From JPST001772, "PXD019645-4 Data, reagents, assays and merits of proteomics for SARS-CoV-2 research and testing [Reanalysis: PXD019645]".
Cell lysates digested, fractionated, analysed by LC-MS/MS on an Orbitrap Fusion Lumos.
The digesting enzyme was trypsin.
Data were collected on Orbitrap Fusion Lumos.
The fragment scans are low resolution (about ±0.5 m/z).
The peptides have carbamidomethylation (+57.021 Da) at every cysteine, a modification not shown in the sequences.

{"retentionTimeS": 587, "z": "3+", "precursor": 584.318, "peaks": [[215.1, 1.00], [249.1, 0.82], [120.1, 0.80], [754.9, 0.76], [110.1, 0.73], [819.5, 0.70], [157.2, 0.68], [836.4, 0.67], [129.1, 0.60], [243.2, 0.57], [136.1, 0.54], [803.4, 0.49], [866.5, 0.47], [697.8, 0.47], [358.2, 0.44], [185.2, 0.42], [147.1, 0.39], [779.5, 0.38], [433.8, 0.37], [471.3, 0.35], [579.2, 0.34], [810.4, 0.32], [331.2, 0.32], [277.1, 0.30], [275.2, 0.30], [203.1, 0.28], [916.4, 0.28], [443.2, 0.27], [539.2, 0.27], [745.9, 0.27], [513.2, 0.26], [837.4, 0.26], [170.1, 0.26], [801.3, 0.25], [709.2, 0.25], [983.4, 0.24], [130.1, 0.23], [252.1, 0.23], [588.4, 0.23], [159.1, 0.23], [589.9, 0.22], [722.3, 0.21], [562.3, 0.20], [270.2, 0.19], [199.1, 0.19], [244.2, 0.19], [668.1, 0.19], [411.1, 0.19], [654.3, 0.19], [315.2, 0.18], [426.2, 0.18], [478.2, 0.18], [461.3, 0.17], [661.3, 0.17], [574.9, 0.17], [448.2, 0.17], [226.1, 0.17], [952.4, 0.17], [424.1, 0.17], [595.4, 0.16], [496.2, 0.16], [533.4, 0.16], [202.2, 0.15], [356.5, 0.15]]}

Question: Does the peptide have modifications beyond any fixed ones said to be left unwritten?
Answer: Negative.

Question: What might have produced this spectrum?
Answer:
1. IENSELLDKFTWKK - firm, 99%

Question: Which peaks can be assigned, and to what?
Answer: 120.1 is imm(F), 129.1 is y(1)-H2O, 147.1 is y(1), 159.1 is imm(W), 215.1 is a(2), 243.2 is b(2), 275.2 is y(2), 426.2 is b(4)-H2O, 443.2 is y(3)-H2O, 461.3 is y(3), 533.4 is y(8)++, 562.3 is y(4), 589.9 is y(9)++, 595.4 is b(10)++, 654.3 is y(10)++, 697.8 is y(11)++, 754.9 is y(12)++, 803.4 is b(13)++, 819.5 is y(13)++, 952.4 is y(7)

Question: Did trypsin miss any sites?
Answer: 2, namely after K9 and K13.

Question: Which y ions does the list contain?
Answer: y1, y2, y3, y4, y7, y8, y9, y10, y11, y12 and y13.

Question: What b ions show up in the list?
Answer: b2, b10 and b13.

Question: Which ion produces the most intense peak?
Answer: The signal at m/z 215.1 is annotated a(2): the first 2 residues (IE), charge 1+, minus CO.